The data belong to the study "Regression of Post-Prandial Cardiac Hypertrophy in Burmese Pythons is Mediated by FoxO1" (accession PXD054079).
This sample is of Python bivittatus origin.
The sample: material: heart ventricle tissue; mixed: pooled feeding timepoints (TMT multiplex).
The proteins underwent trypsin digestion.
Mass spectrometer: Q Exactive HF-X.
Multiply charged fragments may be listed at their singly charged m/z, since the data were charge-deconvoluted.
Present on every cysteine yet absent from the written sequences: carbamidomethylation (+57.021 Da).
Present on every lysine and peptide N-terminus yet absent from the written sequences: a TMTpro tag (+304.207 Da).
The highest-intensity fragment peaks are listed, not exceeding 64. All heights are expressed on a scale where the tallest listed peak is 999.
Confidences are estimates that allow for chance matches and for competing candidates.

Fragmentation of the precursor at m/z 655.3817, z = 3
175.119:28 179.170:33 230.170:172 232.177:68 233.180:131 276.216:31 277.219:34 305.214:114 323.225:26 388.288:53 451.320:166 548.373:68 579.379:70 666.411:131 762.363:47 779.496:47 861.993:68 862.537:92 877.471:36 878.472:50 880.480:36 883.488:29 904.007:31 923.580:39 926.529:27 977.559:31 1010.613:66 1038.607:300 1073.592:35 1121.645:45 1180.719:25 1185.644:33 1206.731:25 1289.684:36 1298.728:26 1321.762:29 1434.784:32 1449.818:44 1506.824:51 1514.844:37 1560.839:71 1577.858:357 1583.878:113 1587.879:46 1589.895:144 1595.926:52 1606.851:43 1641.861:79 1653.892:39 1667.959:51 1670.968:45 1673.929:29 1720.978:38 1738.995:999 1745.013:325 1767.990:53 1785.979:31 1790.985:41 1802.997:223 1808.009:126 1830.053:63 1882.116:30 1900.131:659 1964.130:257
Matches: {"GKEDM[+15.9949]LSQK": "90%"}
Formula: C66[13C]21H149N15[15N]6O26S
Precursor mass error: +0.1 ppm
Intensity explained: 24%
Bonds covered: 6 of 8
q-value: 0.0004
Protein's organism: Python bivittatus
Neutral mass: 1963.123 Da
Stretches of unproven order: G1-E3
Peak assignments: 451.320 y1+ +K, 579.379 y2+ +Q, 666.411 y3+ +S, 779.496 y4+ +L, 926.529 y5+ +M[+15.9949], 923.580 b3+ +GKE, 1038.607 b4+ +D, 1185.644 b5+ +M[+15.9949], 1298.728 b6+ +L, 862.537 y5-CH4SO+, 977.559 y6-CH4SO+, 1121.645 b5-CH4SO+, 1321.762 b7-CH4SO+, 1449.818 b8-CH4SO+, 1010.613 a4+, 1964.130 precursor+, 305.214 tag ion